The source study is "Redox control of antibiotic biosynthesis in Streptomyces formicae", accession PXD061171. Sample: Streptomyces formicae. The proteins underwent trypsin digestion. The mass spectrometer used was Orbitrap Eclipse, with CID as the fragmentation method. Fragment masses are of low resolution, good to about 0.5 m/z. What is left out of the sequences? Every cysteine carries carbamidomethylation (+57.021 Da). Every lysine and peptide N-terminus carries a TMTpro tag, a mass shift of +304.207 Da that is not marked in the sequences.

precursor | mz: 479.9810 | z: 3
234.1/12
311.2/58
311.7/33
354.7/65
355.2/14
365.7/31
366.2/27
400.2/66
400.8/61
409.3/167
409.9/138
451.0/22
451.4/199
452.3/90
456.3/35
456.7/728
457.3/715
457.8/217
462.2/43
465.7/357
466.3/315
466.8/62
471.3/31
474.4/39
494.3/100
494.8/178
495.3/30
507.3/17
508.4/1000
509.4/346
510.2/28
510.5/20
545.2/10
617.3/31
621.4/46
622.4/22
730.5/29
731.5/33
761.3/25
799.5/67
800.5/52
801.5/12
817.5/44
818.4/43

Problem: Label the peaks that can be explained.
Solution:
451.4 y1 +K
508.4 y2 +G
621.4 y3 +L
354.7 y4 2+ +S
617.3 b4
730.5 b5 +L
365.7 b5 2+
817.5 b6 +S
409.3 b6 2+
465.7 b7 2+ +L
494.8 b8 2+ +G
471.3 b2-H2O
799.5 b6-H2O
456.7 b7-H2O 2+
509.4 y2 iso1
622.4 y3 iso1

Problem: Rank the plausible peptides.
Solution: IAAGLSLGK
Probability correct: 0.99

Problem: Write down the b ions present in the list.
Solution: b4, b5, b6, b7 and b8.